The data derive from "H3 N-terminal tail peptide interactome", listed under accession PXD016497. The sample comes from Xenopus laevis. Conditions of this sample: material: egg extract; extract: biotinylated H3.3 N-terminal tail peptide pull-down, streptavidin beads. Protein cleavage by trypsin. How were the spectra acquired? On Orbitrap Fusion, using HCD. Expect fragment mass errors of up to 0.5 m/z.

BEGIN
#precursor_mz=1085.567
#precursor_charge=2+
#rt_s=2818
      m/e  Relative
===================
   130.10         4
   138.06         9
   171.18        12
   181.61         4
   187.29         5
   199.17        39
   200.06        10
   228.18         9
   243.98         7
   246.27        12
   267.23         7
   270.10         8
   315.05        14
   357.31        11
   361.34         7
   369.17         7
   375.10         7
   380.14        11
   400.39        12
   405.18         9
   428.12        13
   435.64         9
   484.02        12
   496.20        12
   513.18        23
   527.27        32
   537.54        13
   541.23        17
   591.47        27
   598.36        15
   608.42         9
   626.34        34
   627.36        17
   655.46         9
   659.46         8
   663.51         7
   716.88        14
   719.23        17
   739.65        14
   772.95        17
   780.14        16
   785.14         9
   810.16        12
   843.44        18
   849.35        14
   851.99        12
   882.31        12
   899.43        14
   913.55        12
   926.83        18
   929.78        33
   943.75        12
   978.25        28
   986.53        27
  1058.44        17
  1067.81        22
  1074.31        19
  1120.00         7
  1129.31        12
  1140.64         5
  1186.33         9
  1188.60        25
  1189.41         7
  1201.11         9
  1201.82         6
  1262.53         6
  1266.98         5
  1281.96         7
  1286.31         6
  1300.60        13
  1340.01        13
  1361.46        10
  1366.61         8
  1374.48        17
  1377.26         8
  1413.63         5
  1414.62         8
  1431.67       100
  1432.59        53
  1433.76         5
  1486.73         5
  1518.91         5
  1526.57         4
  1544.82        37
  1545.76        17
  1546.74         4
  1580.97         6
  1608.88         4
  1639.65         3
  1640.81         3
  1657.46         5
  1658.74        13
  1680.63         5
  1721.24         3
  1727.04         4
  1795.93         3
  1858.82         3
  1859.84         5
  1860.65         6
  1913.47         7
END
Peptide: VVISNLIGGENPEEKSEEVK
Estimated probability: 99%
Not ruled out: n/a
Calculated monoisotopic mass: 2169.1165 Da | Share of listed intensity explained: 50% | Bond coverage: 13 of 19 | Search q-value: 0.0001 | Source protein: MGC83495 protein (vwa5a.2.L, Q6IND5) | Residues: 550-569 | Protein's organism: Xenopus laevis | Precursor neutral mass: 2169.119 Da
Matched peaks:
mz,ion
130.10,y1-NH3
171.18,a2
199.17,b2
228.18,y2-H2O
246.27,y2
357.31,y3-H2O
375.10,y3
496.20,b5-NH3
513.18,b5
591.47,y5
598.36,a6
608.42,b6-H2O
626.34,b6
627.36,b6 13C
659.46,y11^2
719.23,y6
739.65,b7
772.95,y14^2
929.78,y17^2
986.53,y18^2
1074.31,y9
1188.60,y10
1189.41,y10 13C
1300.60,y11-NH3
1374.48,y12
1413.63,y13-H2O
1414.62,y13-NH3
1431.67,y13
1432.59,y13 13C
1526.57,y14-H2O
1544.82,y14
1545.76,y14 13C
1795.93,b17
1858.82,y17